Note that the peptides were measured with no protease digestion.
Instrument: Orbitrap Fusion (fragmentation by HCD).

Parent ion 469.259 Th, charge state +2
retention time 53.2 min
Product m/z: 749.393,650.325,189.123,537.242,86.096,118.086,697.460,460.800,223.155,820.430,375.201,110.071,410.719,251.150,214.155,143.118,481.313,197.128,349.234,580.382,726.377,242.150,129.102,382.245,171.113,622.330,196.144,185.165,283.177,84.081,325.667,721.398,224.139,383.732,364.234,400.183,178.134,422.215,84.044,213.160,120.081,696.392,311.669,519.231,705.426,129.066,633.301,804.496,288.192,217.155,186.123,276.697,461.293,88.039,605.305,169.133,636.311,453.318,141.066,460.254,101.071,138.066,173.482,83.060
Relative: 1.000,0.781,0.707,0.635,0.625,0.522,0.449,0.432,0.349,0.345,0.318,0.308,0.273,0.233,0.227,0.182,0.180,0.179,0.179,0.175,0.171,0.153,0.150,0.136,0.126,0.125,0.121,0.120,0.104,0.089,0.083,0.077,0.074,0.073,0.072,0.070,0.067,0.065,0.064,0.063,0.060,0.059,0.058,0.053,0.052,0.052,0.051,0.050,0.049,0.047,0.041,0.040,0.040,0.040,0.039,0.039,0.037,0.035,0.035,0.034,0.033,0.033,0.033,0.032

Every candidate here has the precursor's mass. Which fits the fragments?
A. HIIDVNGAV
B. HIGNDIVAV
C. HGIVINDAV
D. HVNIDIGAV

(B)
Matches (b and y ions) = 8 for A, 12 for B, 6 for C and 6 for D.

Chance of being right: 99%
Peak assignments:
m/z 86.10: imm L/I
m/z 88.04: imm D
m/z 110.07: imm H
m/z 118.09: y1
m/z 171.11: y2-18
m/z 185.17: int IV-28
m/z 189.12: y2
m/z 213.16: int IV
m/z 223.16: a2
m/z 251.15: b2
m/z 288.19: y3
m/z 325.67: b6(2+)
m/z 375.20: b7(2+)
m/z 400.18: int IGND
m/z 410.72: b8(2+)
m/z 422.22: b4
m/z 460.25: prec-18(2+)
m/z 519.23: b5-18
m/z 537.24: b5
m/z 622.33: a6
m/z 633.30: b6-17
m/z 650.33: b6
m/z 721.40: a7
m/z 749.39: b7
m/z 820.43: b8